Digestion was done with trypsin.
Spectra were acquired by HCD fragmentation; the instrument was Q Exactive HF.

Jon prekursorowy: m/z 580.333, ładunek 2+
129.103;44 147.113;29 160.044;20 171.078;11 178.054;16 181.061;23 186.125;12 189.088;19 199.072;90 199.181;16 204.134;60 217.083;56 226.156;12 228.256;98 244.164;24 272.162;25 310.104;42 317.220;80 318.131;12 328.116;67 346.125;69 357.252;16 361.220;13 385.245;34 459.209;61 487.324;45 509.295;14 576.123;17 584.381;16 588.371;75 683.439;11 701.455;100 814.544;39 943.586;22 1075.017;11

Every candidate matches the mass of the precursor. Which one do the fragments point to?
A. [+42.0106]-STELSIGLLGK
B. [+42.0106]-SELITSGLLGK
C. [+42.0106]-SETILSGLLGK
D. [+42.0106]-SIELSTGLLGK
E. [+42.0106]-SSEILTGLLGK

Answer: E

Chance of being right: 0.99
Fragment matches: 129.103 (y1-18), 147.113 (y1), 186.125 (y2-18), 189.088 (a2), 199.072 (b2-18), 204.134 (y2), 217.083 (b2), 244.164 (y5(2+)), 272.162 (internal LTG), 317.220 (y3), 318.131 (a3), 328.116 (b3-18), 346.125 (b3), 385.245 (internal ILTG), 459.209 (b4), 487.324 (y5), 588.371 (y6), 683.439 (y7-18), 701.455 (y7), 814.544 (y8), 943.586 (y9)